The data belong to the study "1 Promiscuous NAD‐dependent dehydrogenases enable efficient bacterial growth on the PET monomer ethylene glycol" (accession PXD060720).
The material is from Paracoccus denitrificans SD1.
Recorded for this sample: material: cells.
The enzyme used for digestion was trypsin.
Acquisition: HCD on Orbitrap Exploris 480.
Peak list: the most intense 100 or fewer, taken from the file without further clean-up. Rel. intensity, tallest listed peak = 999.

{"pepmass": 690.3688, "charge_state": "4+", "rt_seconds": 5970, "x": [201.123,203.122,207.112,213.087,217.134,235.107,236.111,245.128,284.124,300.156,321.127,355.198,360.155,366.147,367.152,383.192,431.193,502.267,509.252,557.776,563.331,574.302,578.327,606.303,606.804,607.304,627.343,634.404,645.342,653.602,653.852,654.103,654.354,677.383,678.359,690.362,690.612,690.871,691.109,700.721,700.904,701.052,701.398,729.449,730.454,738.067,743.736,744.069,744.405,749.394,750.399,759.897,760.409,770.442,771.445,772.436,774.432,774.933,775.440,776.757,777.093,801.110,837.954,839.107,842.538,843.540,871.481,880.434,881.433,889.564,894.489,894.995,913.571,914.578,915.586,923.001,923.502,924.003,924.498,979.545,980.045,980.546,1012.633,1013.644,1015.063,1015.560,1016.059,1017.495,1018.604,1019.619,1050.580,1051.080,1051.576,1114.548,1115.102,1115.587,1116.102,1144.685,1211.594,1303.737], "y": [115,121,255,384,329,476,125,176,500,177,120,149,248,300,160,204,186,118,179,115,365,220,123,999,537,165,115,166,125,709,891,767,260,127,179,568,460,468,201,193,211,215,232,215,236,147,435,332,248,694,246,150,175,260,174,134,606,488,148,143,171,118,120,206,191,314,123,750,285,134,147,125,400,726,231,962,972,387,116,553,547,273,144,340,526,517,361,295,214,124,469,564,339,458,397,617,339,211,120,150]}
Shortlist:
1. FPDAVEAAIGIRPPLPPHMADLFQR: near certain, 99%
Mods: none; Elemental formula: C127H196N34O33S; Monoisotopic mass: 2757.4425 Da; Precursor error: +1.3 ppm; Backbone bonds with an ion: 19 of 24; Organism: Paracoccus denitrificans; Order not shown by the fragments: P13-L15, L22-R25
Fragment matches: 563.331: y4; 678.359: y5; 749.394: y6; 880.434: y7; 1017.495: y8; 509.252: y8(2+); 1114.548: y9; 557.776: y9(2+); 1211.594: y10; 606.303: y10(2+); 759.897: y13(2+); 837.954: y14(2+); 894.489: y15(2+); 923.001: y16(2+); 979.545: y17(2+); 1015.063: y18(2+); 1050.580: y19(2+); 700.721: y19(3+); 1115.102: y20(2+); 743.736: y20(3+); 776.757: y21(3+); 653.602: y24(4+); 245.128: b2; 360.155: b3; 431.193: b4; 774.432: b15(2+); 871.481: b17(2+); 217.134: a2; 213.087: internal-PD; 284.124: internal-PDA; 300.156: internal-AVE; 383.192: internal-PDAV; 606.804: y10(2+)+i; 607.304: y10(2+)+2i; 653.852: y24(4+)+i; 654.103: y24(4+)+2i; 654.354: y24(4+)+3i; 701.052: y19(3+)+i; 744.069: y20(3+)+i; 744.405: y20(3+)+2i; 750.399: y6+i; 774.933: b15(2+)+i; 775.440: b15(2+)+2i; 777.093: y21(3+)+i; 881.433: y7+i; 894.995: y15(2+)+i; 923.502: y16(2+)+i; 924.003: y16(2+)+2i; 924.498: y16(2+)+3i; 980.045: y17(2+)+i; 980.546: y17(2+)+2i; 1015.560: y18(2+)+i; 1016.059: y18(2+)+2i; 1051.080: y19(2+)+i; 1051.576: y19(2+)+2i
Likely also present: YAMVALVDLAIAK [z=2] - 235.107: b2; 366.147: b3; 729.449: y7; 842.538: y8; 913.571: y9